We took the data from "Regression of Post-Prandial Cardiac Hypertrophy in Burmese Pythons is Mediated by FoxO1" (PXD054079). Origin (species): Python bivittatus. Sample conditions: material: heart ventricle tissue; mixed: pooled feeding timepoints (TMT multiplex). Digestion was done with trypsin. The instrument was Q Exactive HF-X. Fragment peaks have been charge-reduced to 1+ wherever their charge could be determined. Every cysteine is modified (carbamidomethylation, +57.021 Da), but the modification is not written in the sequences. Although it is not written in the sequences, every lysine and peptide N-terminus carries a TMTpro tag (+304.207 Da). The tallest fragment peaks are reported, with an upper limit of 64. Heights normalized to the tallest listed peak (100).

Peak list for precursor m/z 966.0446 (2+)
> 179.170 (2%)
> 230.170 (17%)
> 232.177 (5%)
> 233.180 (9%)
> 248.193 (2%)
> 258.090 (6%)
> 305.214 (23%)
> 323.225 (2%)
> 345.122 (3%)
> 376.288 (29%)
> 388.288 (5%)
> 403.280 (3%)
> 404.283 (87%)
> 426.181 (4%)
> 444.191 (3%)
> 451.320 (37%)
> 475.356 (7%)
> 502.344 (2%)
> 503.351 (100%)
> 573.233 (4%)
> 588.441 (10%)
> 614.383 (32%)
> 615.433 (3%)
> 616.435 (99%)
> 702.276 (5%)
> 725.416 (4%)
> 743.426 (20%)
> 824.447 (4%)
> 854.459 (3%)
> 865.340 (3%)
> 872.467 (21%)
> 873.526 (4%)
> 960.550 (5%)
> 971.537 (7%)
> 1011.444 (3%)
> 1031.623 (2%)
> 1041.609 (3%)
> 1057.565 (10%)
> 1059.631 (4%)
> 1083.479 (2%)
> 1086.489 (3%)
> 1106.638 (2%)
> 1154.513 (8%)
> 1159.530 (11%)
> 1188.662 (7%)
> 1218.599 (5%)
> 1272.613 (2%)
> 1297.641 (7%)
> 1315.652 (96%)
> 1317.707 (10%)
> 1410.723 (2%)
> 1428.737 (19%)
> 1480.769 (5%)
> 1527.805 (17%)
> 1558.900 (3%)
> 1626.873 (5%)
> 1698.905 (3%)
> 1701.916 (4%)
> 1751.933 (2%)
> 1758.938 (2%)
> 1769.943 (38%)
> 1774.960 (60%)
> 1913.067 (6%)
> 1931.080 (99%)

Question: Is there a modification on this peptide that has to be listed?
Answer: No, there is none to report.

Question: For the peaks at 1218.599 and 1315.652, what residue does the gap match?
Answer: Gap of 97.053 observed, consistent with residue mass 97.053 for proline (P).

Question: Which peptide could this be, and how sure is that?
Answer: {"VVLPCSVEEYK": "very high"}

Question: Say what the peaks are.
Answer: b2 503.351; b3 616.435; precursor 1931.080; y8 1315.652; b1 404.283; y1 451.320; y2 614.383; a1 376.288; tag ion 305.214; y4 872.467; y3 743.426; y9 1428.737; y10 1527.805; a3 588.441; b9 1317.707; y5 971.537; b8 1188.662; y8-18 1297.641; a2 475.356; int. PC 258.090; b10 1480.769; y7 1218.599; b6 960.550; int. PCSVEE 702.276; b5 873.526; int. PCSVE 573.233; y3-18 725.416; int. PCSV 444.191; int. PCS 345.122; y4-18 854.459; b7-18 1041.609; y9-18 1410.723

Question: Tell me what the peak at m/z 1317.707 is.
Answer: m/z 1317.707 is assigned as b9, that is, the first 9 residues (VVLPCSVEE), charge 1+.

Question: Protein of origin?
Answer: Phosphatidylinositol transfer protein beta isoform-like (LOC103049866, A0A9F2QVV2), residues 9 to 19.

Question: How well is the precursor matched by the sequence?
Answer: The theoretical value, m/z 966.0438, yields a relative error of +0.8 ppm.